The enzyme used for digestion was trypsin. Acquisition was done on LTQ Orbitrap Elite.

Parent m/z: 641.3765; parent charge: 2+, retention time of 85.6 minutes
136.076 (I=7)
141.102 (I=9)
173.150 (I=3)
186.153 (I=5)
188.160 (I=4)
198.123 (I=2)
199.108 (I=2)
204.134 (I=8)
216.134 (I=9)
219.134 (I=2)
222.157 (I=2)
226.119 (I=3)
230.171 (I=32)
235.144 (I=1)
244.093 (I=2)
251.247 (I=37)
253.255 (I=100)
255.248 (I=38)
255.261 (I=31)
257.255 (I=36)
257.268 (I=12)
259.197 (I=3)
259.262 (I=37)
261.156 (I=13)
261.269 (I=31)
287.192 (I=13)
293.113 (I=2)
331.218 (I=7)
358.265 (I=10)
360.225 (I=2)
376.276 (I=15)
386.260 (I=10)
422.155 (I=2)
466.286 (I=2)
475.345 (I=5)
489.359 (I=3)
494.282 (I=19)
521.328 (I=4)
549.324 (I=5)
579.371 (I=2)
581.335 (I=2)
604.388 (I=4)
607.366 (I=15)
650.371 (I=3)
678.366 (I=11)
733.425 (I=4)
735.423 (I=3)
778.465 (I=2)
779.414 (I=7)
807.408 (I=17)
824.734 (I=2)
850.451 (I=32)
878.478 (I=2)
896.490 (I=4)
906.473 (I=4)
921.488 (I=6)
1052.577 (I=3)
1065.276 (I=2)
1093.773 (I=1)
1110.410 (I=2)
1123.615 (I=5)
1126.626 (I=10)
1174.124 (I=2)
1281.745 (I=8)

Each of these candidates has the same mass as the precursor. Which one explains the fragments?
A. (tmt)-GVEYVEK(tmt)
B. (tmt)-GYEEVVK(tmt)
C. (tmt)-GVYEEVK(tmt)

C fits best. Match counts for b and y ions: 7 for A, 5 for B and 11 for C.

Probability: 99%
Labelled peaks: 136.076 is imm(Y) | 230.171 is intact tag | 259.197 is a1 | 287.192 is b1 | 358.265 is a2 | 376.276 is y1 | 386.260 is b2 | 475.345 is y2 | 521.328 is a3 | 549.324 is b3 | 604.388 is y3 | 650.371 is a4 | 678.366 is b4 | 733.425 is y4 | 779.414 is a5 | 807.408 is b5 | 878.478 is y5-18 | 896.490 is y5 | 906.473 is b6 | 1281.745 is parent